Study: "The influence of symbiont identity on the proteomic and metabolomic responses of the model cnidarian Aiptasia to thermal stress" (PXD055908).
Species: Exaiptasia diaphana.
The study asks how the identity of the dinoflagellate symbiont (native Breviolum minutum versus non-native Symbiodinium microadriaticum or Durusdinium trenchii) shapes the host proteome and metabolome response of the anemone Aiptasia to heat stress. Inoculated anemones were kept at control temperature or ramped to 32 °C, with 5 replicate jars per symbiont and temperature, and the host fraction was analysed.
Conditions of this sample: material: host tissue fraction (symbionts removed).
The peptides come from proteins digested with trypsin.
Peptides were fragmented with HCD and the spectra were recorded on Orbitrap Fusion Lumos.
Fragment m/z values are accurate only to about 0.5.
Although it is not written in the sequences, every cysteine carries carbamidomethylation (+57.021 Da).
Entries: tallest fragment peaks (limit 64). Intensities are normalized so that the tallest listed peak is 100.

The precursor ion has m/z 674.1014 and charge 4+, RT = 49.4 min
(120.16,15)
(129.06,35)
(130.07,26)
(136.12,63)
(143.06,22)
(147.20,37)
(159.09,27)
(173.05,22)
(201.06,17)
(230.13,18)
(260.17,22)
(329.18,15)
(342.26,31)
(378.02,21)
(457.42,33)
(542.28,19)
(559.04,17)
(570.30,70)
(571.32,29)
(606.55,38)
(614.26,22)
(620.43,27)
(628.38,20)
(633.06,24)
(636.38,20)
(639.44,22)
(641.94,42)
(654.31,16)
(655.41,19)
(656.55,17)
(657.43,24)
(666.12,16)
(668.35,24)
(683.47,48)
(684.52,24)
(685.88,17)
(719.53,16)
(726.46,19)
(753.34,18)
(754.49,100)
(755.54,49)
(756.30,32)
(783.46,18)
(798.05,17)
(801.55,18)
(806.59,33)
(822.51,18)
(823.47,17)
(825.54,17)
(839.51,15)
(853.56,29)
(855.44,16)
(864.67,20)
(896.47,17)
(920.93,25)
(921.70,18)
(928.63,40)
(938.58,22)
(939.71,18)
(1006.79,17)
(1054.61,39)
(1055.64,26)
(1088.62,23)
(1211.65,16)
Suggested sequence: RGDQILAVNDTDLATATHEQAAAALK, 99%
Modified residues: none
Calculated mass: 2692.3780 Da
Share of listed intensity explained: 49%
Precursor neutral mass: 2692.376 Da
What each peak is: 129.06 (a1 or y1-H2O) | 147.20 (y1) | 260.17 (y2) | 329.18 (b3) | 342.26 (b6²⁺) | 378.02 (b7²⁺) | 457.42 (b4) | 570.30 (b5) | 571.32 (b5 13C) | 606.55 (y12²⁺) | 633.06 (y13-H2O²⁺) | 641.94 (y13²⁺) | 655.41 (y7-NH3 or a6) | 683.47 (b6) | 684.52 (b6 13C) | 726.46 (a7) | 754.49 (b7) | 755.54 (b7 13C) | 801.55 (y8) | 806.59 (y16²⁺) | 825.54 (a8) | 853.56 (b8) | 920.93 (y18²⁺) | 938.58 (y9) | 1211.65 (y12)